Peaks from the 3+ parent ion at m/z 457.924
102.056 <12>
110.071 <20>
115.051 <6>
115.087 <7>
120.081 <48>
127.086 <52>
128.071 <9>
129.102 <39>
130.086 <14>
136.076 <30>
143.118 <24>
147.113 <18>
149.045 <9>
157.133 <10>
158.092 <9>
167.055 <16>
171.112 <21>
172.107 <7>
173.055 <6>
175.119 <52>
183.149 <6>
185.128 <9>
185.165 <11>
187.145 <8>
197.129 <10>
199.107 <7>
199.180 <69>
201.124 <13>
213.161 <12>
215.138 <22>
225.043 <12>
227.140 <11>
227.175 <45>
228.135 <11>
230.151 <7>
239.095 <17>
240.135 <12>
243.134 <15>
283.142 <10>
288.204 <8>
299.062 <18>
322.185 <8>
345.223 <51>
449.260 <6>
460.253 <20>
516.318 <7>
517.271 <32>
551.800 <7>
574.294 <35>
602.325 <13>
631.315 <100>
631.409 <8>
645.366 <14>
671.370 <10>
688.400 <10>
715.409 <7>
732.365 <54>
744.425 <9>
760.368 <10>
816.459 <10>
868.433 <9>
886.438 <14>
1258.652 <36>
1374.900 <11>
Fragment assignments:
m/z 175.119: y1 +R
m/z 288.204: y2 +L
m/z 345.223: y3 +G
m/z 460.253: y4 +D
m/z 517.271: y5 +G
m/z 574.294: y6 +G
m/z 631.315: y7 +G
m/z 732.365: y8 +T
m/z 227.175: b2 +IL
m/z 158.092: y1-NH3
m/z 886.438: y9-NH3
m/z 199.180: a2
m/z 115.051: int. GG
m/z 143.118: int. GL-CO
m/z 171.112: int. GL
m/z 173.055: int. GD
m/z 215.138: int. IE-CO
m/z 243.134: int. IE
m/z 102.056: E immonium
Matches: {"ILIEK(+43.01)TGGGDGLR": "fairly high"}
Bond coverage: 9 of 12
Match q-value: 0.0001
Protein match: Glyceraldehyde-3-phosphate dehydrogenase-like protein (gap2, Q02PG5)
Residues: 128-140
Protein's organism: Pseudomonas aeruginosa
Measured neutral mass: 1370.750 Da

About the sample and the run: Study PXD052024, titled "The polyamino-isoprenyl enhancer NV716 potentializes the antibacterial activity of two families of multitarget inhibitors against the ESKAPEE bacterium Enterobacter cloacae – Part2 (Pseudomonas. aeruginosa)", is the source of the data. Source organism: Pseudomonas aeruginosa BWHPSA046. Sample details: strain: PAO1; material: total cell lysate; extract: streptavidin enrichment of desthiobiotin-clicked proteins. Cleavage enzyme: trypsin. Run on Q Exactive Plus. Processing: isotope clusters collapsed and converted to charge 1; other peaks left as measured.